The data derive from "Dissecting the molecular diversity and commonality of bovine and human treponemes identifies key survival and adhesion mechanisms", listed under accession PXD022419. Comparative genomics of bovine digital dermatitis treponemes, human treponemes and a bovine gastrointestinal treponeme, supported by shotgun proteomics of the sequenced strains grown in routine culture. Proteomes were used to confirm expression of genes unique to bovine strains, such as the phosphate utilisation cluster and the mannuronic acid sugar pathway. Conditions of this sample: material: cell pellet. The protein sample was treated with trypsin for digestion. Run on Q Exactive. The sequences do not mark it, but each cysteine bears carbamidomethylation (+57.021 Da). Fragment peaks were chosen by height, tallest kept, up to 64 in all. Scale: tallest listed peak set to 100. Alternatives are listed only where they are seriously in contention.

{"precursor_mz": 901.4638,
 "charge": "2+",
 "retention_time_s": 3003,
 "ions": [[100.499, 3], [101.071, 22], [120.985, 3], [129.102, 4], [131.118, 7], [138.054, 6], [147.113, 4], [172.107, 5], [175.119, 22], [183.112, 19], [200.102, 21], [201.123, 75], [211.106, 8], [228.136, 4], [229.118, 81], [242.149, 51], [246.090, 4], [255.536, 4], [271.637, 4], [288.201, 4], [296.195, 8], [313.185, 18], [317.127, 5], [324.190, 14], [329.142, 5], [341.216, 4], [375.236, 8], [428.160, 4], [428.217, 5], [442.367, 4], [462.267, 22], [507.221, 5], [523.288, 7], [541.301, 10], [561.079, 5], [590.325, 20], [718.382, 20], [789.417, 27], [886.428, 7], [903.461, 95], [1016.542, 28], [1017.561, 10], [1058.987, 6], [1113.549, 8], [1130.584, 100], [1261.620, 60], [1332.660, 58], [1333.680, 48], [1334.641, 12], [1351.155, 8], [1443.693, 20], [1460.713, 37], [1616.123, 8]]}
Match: EVIQAMNLNAQQSSIR - almost certain
Mods: none
Chemical formula: C74H128N24O26S
Theoretical neutral mass: 1800.9152 Da
Mass error: -1.2 ppm
Bond coverage: 14 of 15
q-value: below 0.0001
Residues the ladder does not order: E1-V2
Explained peaks:
- imm. Q, 101.07
- int QA-CO, 172.11
- y1, 175.12
- int QA, 200.10
- a2, 201.12
- b2-H2O, 211.11
- b2, 229.12
- int IQ, 242.15
- int MN, 246.09
- y2, 288.20
- int IQA, 313.19
- int AMN, 317.13
- b3-H2O, 324.19
- int VIQ, 341.22
- y3, 375.24
- y4, 462.27
- b5-H2O, 523.29
- b5, 541.30
- y5, 590.33
- y6, 718.38
- y7, 789.42
- y8-NH3, 886.43
- y8, 903.46
- y9, 1016.54
- y10-NH3, 1113.55
- y10, 1130.58
- y11, 1261.62
- y12, 1332.66
- y13-NH3, 1443.69
- y13, 1460.71